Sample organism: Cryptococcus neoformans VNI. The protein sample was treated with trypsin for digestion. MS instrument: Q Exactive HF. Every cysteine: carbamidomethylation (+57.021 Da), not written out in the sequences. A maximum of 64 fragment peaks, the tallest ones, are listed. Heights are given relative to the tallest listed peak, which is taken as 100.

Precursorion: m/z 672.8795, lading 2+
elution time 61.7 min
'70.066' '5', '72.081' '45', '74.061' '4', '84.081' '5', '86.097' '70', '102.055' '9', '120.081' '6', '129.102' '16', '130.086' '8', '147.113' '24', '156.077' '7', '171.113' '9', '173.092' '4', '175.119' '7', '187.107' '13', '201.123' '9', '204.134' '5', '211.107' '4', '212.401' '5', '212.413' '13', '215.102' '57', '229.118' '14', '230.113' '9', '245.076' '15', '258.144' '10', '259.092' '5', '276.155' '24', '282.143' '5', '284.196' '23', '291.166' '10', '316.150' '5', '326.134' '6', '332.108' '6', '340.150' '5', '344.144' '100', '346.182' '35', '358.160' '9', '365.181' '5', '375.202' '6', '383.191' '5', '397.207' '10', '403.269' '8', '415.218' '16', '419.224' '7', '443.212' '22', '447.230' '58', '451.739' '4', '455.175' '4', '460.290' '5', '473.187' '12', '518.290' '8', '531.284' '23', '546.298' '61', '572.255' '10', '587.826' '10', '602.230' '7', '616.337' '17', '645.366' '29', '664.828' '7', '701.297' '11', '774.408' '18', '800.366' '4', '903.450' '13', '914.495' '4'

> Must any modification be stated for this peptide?
No, none to report.

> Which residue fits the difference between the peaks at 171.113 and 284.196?
A residue mass of 113.084, that of leucine or isoleucine (L/I), matches the observed gap of 113.083.

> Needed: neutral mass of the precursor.
Multiplying (m/z − 1.00728) by 2 gives a neutral mass of 1343.744 Da.

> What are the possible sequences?
IGIFGPNKLEEK
Confidence: very strong, 99%

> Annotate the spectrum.
ion	m/z
P immonium	70.07
K-NH3 immonium	84.08
L/I immonium	86.10
E immonium	102.06
F immonium	120.08
y1-H2O	129.10
y1-NH3	130.09
y1	147.11
b2	171.11
y2-H2O	258.14
y2	276.16
b3	284.20
int GIFG	375.20
y9++	531.28
y10++	587.83
y11++	616.34
y8	914.50
Further peaks fit a co-eluting peptide: VDEVEEVVTGNR/2 at m/z 673.33, with y1 175.12, b2 215.10, b3 344.14, y3 346.18, b4 443.21, y4 447.23, y5 546.30, b5 572.26, y6 645.37, b6 701.30, y7 774.41, b7 800.37, y8 903.45